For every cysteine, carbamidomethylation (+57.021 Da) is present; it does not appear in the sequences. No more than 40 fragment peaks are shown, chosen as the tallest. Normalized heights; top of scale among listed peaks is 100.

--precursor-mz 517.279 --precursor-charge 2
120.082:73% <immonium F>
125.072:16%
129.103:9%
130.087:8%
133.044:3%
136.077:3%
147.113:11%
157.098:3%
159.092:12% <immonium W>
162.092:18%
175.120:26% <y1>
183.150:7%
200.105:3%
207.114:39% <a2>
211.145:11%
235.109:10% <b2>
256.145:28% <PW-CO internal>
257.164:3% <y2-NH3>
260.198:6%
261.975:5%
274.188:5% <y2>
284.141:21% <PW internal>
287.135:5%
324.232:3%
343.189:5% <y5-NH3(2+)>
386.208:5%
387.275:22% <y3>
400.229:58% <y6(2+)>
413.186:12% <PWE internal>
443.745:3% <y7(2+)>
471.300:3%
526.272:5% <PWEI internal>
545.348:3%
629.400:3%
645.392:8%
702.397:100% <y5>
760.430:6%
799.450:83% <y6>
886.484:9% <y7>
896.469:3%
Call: FSPWEIVR 99%
Theoretical neutral mass: 1032.5393 Da
Share of listed intensity explained: 79%
Bonds covered: 6 of 7

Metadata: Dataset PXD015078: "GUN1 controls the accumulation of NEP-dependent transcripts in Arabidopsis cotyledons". Species: Arabidopsis thaliana. Conditions of this sample: strain: Col-0; genotype: wild type; material: seedlings (cotyledons); treatment: lincomycin; time: 6 days after sowing; extract: soluble protein fraction. Cleaved with trypsin. Acquisition instrument: Q Exactive.